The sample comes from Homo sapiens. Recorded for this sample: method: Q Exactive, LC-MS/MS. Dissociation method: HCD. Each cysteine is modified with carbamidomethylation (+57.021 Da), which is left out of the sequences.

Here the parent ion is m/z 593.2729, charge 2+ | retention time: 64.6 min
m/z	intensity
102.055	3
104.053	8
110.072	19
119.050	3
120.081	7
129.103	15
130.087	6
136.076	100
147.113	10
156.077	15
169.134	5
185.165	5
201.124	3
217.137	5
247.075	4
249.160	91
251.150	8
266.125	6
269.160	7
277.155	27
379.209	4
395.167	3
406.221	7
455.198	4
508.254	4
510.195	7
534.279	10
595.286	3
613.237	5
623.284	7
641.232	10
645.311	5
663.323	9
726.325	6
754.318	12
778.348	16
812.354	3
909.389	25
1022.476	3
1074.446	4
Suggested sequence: YLMDEGAHLH (almost certain, 99%)
Molecular formula: C52H76N14O16S | Error: +2.4 ppm | Share of listed intensity explained: 76% | Bond coverage: 8 of 9 | Neutral mass: 1184.531 Da
Identified fragments:
102.055  imm(E)
104.053  imm(M)
110.072  imm(H)
136.076  imm(Y)
156.077  y1
247.075  internal MD
249.160  a2
251.150  y2-18
266.125  internal GAH
269.160  y2
277.155  b2
379.209  internal GAHL
395.167  internal EGAH
406.221  y3
455.198  y8(2+)
534.279  y5
645.311  y6-18
663.323  y6
778.348  y7
909.389  y8
1022.476  y9